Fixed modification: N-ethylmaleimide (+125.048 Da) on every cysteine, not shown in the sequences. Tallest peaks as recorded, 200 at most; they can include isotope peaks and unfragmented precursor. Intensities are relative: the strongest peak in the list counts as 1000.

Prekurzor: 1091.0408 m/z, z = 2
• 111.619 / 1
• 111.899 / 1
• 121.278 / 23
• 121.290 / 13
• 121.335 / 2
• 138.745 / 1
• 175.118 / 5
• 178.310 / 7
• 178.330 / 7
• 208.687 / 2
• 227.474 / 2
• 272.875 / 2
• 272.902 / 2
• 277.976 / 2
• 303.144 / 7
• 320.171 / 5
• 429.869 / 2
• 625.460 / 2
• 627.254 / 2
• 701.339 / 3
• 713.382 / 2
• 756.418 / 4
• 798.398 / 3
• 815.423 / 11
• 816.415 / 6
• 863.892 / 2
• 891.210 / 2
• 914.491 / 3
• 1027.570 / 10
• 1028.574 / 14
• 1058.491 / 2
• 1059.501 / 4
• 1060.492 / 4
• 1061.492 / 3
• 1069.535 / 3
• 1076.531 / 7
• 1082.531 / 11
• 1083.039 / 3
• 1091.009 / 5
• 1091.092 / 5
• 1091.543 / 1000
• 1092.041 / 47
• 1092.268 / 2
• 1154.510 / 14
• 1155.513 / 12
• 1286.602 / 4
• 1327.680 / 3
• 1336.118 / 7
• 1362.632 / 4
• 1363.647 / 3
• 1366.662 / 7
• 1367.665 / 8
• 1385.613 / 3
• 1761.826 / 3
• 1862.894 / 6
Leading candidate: YRPTSYSPSDIVPPPYWR, probability 0.90
PTMs: none | Formula: C103H145N25O28 | Error: -0.9 ppm | Matched intensity: 8% | Residues the ladder does not order: Y1-R2, P3-D10, P13-W17
Peak identities: 175.118: y(1), 303.144: b(2)-NH3, 320.171: b(2), 701.339: y(5)-NH3, 798.398: y(6)-NH3, 815.423: y(6), 914.491: y(7), 1027.570: y(8), 1082.531: precursor-NH3^2, 1083.039: precursor-NH3^2 isotope, 1154.510: b(10), 1155.513: b(10) isotope, 1366.662: b(12), 1367.665: b(12) isotope

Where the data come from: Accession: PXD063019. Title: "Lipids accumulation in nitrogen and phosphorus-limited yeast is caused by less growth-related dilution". Species listed for the study: Yarrowia lipolytica and Rhodotorula toruloides. Recorded for this sample: strain: IFO0880; material: cells; method: label-free data-dependent acquisition, Orbitrap Fusion Lumos. Protease for the digest: trypsin. Dissociation method: HCD.